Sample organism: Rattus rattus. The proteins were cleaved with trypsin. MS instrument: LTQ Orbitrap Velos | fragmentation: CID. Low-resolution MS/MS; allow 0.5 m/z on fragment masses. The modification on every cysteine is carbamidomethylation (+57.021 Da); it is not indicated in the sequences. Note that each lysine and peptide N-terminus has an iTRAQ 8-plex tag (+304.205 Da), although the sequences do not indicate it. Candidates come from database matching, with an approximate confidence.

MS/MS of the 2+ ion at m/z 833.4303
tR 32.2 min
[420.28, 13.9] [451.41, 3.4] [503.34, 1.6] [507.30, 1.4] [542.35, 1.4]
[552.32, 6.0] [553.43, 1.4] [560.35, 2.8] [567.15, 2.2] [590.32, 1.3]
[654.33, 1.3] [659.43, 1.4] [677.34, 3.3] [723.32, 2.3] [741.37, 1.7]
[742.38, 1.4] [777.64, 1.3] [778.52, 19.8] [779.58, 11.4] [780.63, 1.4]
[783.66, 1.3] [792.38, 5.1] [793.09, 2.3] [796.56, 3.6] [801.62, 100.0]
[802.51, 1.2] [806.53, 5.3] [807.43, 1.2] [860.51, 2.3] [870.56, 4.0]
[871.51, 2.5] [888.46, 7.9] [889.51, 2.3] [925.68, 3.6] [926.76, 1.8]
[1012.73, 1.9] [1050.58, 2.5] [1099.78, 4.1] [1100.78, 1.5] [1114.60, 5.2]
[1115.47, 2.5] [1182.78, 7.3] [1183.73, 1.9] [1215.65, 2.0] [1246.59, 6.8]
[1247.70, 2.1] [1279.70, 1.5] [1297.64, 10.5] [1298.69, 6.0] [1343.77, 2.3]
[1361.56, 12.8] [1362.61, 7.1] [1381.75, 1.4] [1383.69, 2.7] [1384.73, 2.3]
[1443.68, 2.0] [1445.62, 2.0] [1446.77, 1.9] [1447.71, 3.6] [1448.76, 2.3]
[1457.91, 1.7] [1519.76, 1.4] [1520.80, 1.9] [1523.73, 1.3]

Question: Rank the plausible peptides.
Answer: DM[Oxidation]SSFPETK
Match probability: 99%

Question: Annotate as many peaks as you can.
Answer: 420.28 = b(1) | 451.41 = y(1) | 552.32 = y(2) | 553.43 = y(2) iso1 | 723.32 = b(4)-H2O | 741.37 = b(4) | 778.52 = y(4) | 779.58 = y(4) iso1 | 860.51 = a(5) | 870.56 = b(5)-H2O | 871.51 = b(5)-H2O iso1 | 888.46 = b(5) | 889.51 = b(5) iso1 | 925.68 = y(5) | 926.76 = y(5) iso1 | 1099.78 = y(7) | 1100.78 = y(7) iso1 | 1114.60 = b(7) | 1115.47 = b(7) iso1 | 1215.65 = b(8) | 1246.59 = y(8) | 1247.70 = y(8) iso1

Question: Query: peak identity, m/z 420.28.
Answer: The ion at m/z 420.28 is b(1), corresponding to the first residue (D), charge 1+.